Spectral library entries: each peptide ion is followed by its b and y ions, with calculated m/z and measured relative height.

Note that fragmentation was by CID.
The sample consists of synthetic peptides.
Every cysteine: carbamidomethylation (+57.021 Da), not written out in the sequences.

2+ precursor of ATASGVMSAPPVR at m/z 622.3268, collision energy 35
371.240 = 2.0 y3
468.293 = 100.0 y4
487.251 = 7.0 b6
536.284 = 2.0 y11²⁺
539.330 = 13.0 y5
705.324 = 6.0 b8
757.403 = 20.0 y7
776.361 = 48.0 b9
856.471 = 4.0 y8
913.492 = 4.0 y9
1000.524 = 2.0 y10
1069.535 = 4.0 b12

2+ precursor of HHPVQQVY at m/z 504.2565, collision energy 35
182.081 = 5.0 y1
275.125 = 4.0 b2
281.150 = 5.0 y2
300.156 = 2.0 b5²⁺
364.185 = 51.0 b6²⁺
409.208 = 3.0 y3
413.720 = 100.0 b7²⁺
471.246 = 6.0 b4
537.267 = 2.0 y4
599.305 = 8.0 b5
727.363 = 19.0 b6
733.388 = 3.0 y6
826.432 = 9.0 b7

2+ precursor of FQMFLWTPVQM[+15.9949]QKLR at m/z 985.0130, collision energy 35
407.175 = 8.6 b3
544.357 = 2.9 y4
554.243 = 5.7 b4
667.327 = 11.4 b5
691.392 = 5.7 y5
708.395 = 5.7 y11²⁺
781.929 = 5.7 y12²⁺
819.451 = 8.6 y6
847.449 = 17.1 y13²⁺
853.407 = 20.0 b6
911.479 = 8.6 y14²⁺
918.519 = 2.9 y7
954.454 = 68.6 b7
1015.572 = 100.0 y8
1116.619 = 74.3 y9
1302.699 = 57.1 y10
1415.783 = 14.3 y11

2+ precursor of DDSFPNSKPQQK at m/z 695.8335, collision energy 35
231.061 = 3.0 b2
275.171 = 2.0 y2
318.093 = 10.0 b3
415.230 = 2.0 y7²⁺
446.196 = 1.0 b8²⁺
463.756 = 64.0 y8²⁺
465.162 = 4.0 b4
500.283 = 49.0 y4
537.291 = 20.0 y9²⁺
580.807 = 59.0 y10²⁺
628.378 = 8.0 y5
638.320 = 39.0 y11²⁺
676.257 = 1.0 b6
715.410 = 8.0 y6
763.289 = 6.0 b7
829.453 = 8.0 y7
891.384 = 5.0 b8
926.505 = 100.0 y8
1073.574 = 2.0 y9
1116.496 = 3.0 b10
1244.554 = 5.0 b11

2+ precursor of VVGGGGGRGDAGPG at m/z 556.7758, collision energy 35
173.092 = 14.0 y2
199.144 = 14.0 b2
230.114 = 13.0 y3
256.166 = 6.0 b3
301.151 = 7.0 y4
313.187 = 3.0 b4
315.154 = 2.0 y7²⁺
343.664 = 1.0 y8²⁺
349.191 = 3.0 b9²⁺
370.208 = 6.0 b5
372.175 = 2.0 y9²⁺
400.686 = 4.0 y10²⁺
416.178 = 4.0 y5
427.230 = 6.0 b6
429.197 = 6.0 y11²⁺
442.223 = 6.0 b11²⁺
457.707 = 84.0 y12²⁺
470.733 = 9.0 b12²⁺
473.199 = 13.0 y6
484.251 = 8.0 b7
507.242 = 29.0 y13²⁺
519.260 = 40.0 b13²⁺
629.300 = 2.0 y7
640.353 = 5.0 b8
686.322 = 11.0 y8
697.374 = 4.0 b9
743.343 = 11.0 y9
800.365 = 13.0 y10
812.401 = 17.0 b10
857.386 = 9.0 y11
883.438 = 32.0 b11
914.407 = 100.0 y12
940.460 = 40.0 b12
1013.476 = 1.0 y13

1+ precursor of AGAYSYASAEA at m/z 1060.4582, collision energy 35
450.198 = 3.0 b5
611.267 = 8.0 y6
613.262 = 9.0 b6
684.299 = 15.0 b7
698.299 = 7.0 y7
771.331 = 17.0 b8
842.368 = 44.0 b9
861.362 = 7.0 y8
932.400 = 2.0 y9
971.411 = 100.0 b10
989.421 = 2.0 y10

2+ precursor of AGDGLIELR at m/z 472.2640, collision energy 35
175.119 = 4.0 y1
244.093 = 9.0 b3
288.203 = 15.0 y2
301.114 = 6.0 b4
350.721 = 1.0 y6²⁺
408.235 = 10.0 y7²⁺
414.198 = 46.0 b5
417.246 = 45.0 y3
436.745 = 6.0 y8²⁺
527.282 = 21.0 b6
530.330 = 100.0 y4
643.414 = 12.0 y5
656.325 = 7.0 b7
700.435 = 14.0 y6
769.409 = 4.0 b8
815.462 = 7.0 y7
872.484 = 2.0 y8

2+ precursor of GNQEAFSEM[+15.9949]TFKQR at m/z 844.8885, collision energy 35
303.178 = 14.3 y2
431.272 = 42.8 y3
578.341 = 42.8 y4
630.806 = 42.8 y10²⁺
647.278 = 14.3 b6
679.389 = 28.6 y5
695.327 = 28.6 y11²⁺
759.356 = 28.6 y12²⁺
826.424 = 57.1 y6
955.467 = 28.6 y7
1042.499 = 100.0 y8
1189.567 = 85.7 y9
1260.604 = 42.8 y10
1389.647 = 14.3 y11

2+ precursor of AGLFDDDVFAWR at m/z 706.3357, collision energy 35
242.150 = 9.0 b3
361.198 = 50.0 y2
389.218 = 12.0 b4
397.203 = 1.0 y6²⁺
432.235 = 55.0 y3
504.245 = 14.0 b5
512.230 = 2.0 y8²⁺
579.304 = 100.0 y4
585.764 = 37.0 y9²⁺
619.272 = 15.0 b6
642.306 = 35.0 y10²⁺
670.817 = 27.0 y11²⁺
678.372 = 80.0 y5
734.299 = 10.0 b7
793.399 = 22.0 y6
833.368 = 39.0 b8
908.426 = 39.0 y7
980.436 = 27.0 b9
1023.453 = 85.0 y8
1051.473 = 20.0 b10
1170.521 = 48.0 y9
1237.552 = 20.0 b11

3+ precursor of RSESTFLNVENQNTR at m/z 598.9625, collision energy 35
175.119 = 1.0 y1
244.140 = 2.0 b2
276.167 = 5.0 y2
281.135 = 1.0 b5²⁺
316.659 = 6.0 y5²⁺
354.669 = 3.0 b6²⁺
373.183 = 4.0 b3
381.180 = 7.0 y6²⁺
390.210 = 13.0 y3
411.211 = 12.0 b7²⁺
430.715 = 8.0 y7²⁺
460.215 = 2.0 b4
468.233 = 21.0 b8²⁺
487.736 = 13.0 y8²⁺
518.268 = 100.0 y4
544.278 = 3.0 y9²⁺
561.263 = 5.0 b5
582.288 = 29.0 b10²⁺
632.311 = 35.0 y5
639.310 = 8.0 b11²⁺
703.339 = 21.0 b12²⁺
708.331 = 19.0 b6
760.360 = 10.0 b13²⁺
761.354 = 62.0 y6
810.884 = 9.0 b14²⁺
821.415 = 14.0 b7
860.422 = 8.0 y7
935.458 = 20.0 b8
974.465 = 7.0 y8
1034.526 = 7.0 b9
1163.569 = 3.0 b10